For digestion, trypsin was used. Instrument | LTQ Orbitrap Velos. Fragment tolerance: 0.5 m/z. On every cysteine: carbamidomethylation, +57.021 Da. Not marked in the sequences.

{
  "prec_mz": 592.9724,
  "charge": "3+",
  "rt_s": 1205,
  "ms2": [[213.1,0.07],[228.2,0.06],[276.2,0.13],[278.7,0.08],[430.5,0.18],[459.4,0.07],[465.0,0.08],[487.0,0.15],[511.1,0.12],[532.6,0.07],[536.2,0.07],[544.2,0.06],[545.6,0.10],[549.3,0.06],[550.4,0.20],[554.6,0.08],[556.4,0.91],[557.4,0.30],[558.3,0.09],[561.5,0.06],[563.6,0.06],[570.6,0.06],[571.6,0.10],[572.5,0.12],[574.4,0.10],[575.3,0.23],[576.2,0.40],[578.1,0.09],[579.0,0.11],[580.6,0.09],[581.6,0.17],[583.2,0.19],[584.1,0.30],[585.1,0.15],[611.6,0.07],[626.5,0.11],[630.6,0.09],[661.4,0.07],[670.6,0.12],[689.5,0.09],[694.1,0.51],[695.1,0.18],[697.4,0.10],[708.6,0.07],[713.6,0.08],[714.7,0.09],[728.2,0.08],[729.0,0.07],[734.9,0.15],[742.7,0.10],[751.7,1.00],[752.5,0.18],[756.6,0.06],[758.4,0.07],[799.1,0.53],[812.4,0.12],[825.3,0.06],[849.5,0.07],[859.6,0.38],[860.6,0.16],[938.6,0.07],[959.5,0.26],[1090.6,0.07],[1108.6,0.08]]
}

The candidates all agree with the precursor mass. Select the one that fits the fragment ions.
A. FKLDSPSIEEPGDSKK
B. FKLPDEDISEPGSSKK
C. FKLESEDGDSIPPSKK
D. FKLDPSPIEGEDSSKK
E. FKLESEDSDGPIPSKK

C, that is, FKLESEDGDSIPPSKK.

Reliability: 0.99
Fragment ions: 276.2 (b2) | 278.7 (y5^2+) | 459.4 (y4) | 465.0 (y9^2+) | 511.1 (b9^2+) | 554.6 (b10^2+) | 556.4 (y5) | 557.4 (y5 iso1) | 611.6 (b11^2+) | 630.6 (y12^2+) | 708.6 (b13^2+) | 751.7 (y14^2+) | 756.6 (y7) | 849.5 (b7) | 1090.6 (b10-18) | 1108.6 (b10)